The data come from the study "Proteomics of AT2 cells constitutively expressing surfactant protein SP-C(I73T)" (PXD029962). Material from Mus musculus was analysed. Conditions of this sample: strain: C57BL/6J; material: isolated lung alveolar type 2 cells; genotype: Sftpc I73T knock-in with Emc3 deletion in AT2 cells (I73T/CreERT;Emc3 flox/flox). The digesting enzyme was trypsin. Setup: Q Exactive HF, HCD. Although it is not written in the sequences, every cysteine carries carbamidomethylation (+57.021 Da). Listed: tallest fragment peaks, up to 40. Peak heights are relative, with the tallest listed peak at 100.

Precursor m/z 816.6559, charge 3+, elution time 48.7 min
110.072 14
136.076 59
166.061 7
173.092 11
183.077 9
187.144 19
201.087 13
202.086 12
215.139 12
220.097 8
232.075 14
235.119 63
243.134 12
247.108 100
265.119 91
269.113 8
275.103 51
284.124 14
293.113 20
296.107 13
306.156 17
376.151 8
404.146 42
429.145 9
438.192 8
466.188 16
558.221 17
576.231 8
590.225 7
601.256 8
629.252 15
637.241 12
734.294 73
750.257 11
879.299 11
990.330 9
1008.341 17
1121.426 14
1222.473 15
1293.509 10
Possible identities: {"EYEATLEECCAKDDPHACYS": 0.90}
PTMs: only the fixed ones | Chemical formula: C100H146N26O40S3 | Calculated monoisotopic mass: 2446.9352 Da | Matched intensity: 67% | Cleavages seen: 5 of 19 | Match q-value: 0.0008 | Taxon: Bos taurus
Peak identities: a2+ = 265.119; y6+ = 734.294; internal PH = 235.119; Y immonium = 136.076; b2-H2O+ = 275.103; b3-H2O+ = 404.146; b2+ = 293.113; internal TL-CO = 187.144; internal PHA = 306.156; internal PHAC = 466.188; internal PHACY = 629.252; internal CA = 232.075; H immonium = 110.072; internal EA = 201.087; internal TL = 215.139; internal LE = 243.134; y5+ = 637.241; internal AT = 173.092; internal EA-H2O = 183.077; y3+ = 429.145; y2+ = 269.113; b5-H2O+ = 576.231